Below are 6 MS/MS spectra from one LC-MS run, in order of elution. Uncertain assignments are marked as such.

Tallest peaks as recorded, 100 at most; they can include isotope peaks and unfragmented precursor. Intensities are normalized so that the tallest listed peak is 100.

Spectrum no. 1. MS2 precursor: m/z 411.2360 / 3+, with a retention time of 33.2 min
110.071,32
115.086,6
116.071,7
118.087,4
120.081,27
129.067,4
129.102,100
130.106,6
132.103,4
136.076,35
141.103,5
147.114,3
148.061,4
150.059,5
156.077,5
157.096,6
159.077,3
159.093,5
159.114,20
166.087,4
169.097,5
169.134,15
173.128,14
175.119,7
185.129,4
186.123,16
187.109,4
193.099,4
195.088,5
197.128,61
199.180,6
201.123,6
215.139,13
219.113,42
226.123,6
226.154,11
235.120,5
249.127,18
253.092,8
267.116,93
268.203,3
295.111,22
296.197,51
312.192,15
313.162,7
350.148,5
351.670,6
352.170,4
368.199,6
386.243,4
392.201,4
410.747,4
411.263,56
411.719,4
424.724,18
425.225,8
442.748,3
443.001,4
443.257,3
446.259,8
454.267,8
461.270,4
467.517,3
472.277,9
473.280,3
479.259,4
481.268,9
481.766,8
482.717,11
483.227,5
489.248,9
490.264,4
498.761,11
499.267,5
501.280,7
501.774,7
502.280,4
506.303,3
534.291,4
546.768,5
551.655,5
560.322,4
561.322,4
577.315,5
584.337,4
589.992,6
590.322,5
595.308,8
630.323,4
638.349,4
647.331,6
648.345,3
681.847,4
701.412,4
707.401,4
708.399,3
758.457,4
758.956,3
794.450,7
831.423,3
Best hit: unknown

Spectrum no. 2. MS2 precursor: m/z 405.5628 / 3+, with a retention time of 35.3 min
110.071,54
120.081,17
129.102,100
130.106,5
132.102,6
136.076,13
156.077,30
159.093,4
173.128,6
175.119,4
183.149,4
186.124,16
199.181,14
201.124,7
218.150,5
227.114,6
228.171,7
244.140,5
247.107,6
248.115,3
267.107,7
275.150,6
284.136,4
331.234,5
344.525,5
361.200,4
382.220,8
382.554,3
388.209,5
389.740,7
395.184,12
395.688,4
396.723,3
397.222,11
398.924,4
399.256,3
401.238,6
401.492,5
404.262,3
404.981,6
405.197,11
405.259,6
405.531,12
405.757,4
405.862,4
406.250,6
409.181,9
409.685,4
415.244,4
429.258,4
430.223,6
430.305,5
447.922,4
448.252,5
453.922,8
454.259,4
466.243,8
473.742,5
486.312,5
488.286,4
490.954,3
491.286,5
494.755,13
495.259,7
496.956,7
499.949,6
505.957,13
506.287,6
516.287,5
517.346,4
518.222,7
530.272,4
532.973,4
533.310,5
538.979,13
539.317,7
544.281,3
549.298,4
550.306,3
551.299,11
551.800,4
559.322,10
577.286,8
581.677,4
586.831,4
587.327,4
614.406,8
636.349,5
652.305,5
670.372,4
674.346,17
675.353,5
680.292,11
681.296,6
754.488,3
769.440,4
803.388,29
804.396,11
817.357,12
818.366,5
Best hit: LLGKEDAAREI
Estimated confidence: probable, 90%
PTMs: none
Peaks accounted for:
132.102: y1+
199.181: a2+
466.243: y8++
488.286: y4+
494.755: y9++
495.259: y9++ iso1
551.299: y10++
551.800: y10++ iso1
559.322: y5+
674.346: y6+
675.353: y6+ iso1
803.388: y7+
804.396: y7+ iso1

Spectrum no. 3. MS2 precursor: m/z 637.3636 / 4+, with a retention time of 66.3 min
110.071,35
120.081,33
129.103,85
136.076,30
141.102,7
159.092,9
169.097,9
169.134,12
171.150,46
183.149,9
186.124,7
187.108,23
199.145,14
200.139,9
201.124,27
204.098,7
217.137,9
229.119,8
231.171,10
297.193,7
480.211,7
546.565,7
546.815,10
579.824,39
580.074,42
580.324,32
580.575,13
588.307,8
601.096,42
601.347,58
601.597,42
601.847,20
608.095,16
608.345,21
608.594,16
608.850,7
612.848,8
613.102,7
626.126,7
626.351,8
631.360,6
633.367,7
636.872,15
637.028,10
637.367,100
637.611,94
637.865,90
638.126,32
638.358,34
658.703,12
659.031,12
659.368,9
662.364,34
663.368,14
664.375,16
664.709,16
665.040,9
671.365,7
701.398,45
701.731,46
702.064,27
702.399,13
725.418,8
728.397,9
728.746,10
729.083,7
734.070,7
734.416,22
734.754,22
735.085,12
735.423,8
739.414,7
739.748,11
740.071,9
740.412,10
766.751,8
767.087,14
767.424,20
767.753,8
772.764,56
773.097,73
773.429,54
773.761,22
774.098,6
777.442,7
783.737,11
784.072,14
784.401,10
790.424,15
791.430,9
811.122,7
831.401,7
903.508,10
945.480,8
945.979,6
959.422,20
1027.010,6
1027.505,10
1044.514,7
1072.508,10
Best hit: unidentified

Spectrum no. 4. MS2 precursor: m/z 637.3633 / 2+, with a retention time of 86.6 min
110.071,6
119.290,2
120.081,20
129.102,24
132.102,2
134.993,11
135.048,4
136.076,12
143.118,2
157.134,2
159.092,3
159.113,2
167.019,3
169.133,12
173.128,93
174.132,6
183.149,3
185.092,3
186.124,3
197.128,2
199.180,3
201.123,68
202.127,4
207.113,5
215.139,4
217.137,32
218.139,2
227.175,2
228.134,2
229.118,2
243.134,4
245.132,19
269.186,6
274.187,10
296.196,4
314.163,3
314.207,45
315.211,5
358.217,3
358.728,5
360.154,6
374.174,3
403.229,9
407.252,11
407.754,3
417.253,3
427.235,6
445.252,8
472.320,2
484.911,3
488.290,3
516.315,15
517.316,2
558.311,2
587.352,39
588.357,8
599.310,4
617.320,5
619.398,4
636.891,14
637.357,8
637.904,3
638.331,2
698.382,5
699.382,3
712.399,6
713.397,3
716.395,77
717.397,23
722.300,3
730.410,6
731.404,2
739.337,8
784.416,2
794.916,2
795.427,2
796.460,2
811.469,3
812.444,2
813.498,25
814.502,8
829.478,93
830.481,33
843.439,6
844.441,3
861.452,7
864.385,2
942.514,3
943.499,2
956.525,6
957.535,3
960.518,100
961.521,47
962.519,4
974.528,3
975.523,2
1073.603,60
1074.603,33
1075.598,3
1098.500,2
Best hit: SIIMLEALERV
Estimated confidence: secure, 99%
PTMs: none
Peaks accounted for:
173.128: a2+
174.132: a2+ iso1
199.180: int. II-CO
201.123: b2+
202.127: b2+ iso1
215.139: int. LE-CO
217.137: int. IM-CO
218.139: int. IM-CO iso1
227.175: int. II
243.134: int. LE
245.132: int. IM
274.187: y2+
296.196: b3-H2O+
314.207: b3+
315.211: b3+ iso1
358.217: int. IIM
374.174: int. MLE
403.229: y3+
417.253: a4+
427.235: b4-H2O+
445.252: b4+
516.315: y4+
517.316: y4+ iso1
587.352: y5+
588.357: y5+ iso1
698.382: y6-H2O+
699.382: y6-H2O+ iso1
716.395: y6+
717.397: y6+ iso1
811.469: y7-H2O+
812.444: y7-NH3+
829.478: y7+
830.481: y7+ iso1
942.514: y8-H2O+
943.499: y8-NH3+
960.518: y8+
961.521: y8+ iso1
962.519: y8+ iso2
1073.603: y9+
1074.603: y9+ iso1
1075.598: y9+ iso2

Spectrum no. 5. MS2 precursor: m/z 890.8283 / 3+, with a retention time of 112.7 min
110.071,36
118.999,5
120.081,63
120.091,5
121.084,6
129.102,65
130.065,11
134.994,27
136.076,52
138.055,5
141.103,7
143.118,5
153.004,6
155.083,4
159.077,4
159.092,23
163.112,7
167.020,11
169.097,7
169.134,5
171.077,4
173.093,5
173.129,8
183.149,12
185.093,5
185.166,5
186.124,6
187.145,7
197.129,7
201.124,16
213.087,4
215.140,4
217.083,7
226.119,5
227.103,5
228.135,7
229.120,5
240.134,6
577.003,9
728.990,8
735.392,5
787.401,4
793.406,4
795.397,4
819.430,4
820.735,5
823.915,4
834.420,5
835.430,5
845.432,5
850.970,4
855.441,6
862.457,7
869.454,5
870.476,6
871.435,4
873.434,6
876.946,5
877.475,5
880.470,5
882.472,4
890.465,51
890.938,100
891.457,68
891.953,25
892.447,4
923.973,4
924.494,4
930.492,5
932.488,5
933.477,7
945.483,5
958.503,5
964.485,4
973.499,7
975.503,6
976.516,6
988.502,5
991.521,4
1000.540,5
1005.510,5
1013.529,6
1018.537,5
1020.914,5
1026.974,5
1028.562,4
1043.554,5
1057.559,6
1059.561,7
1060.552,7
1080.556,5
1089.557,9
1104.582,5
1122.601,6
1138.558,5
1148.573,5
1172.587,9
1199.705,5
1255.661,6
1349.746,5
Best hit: no confident match

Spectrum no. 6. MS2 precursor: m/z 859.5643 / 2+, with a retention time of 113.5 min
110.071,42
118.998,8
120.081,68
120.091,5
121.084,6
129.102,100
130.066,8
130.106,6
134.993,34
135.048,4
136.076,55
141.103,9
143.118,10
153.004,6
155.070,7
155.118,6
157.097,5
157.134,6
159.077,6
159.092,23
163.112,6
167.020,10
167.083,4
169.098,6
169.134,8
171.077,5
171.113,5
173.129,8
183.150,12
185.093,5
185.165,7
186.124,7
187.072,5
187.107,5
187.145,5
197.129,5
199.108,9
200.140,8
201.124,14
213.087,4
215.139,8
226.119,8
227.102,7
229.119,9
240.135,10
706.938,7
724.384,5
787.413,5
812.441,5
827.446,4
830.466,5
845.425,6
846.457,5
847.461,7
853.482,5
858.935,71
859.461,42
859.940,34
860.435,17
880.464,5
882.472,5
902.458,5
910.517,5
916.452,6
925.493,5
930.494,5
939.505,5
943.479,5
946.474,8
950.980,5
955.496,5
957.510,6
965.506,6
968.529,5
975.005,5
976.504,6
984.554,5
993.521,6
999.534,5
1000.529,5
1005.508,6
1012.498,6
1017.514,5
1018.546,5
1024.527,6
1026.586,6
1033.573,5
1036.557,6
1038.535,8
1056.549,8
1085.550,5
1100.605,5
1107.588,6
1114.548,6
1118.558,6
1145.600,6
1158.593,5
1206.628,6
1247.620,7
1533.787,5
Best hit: not identified

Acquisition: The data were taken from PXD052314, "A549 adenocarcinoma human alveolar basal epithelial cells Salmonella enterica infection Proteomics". Organisms in this study: Escherichia coli and Homo sapiens. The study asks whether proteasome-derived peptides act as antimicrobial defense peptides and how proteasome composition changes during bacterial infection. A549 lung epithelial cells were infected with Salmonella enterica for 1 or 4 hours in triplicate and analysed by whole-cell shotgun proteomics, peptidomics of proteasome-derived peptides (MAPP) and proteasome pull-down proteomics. Sample conditions: strain: A549; material: cells. Peptides analyzed as is, no protease digest. Spectra from Orbitrap Exploris 480, fragmentation method HCD.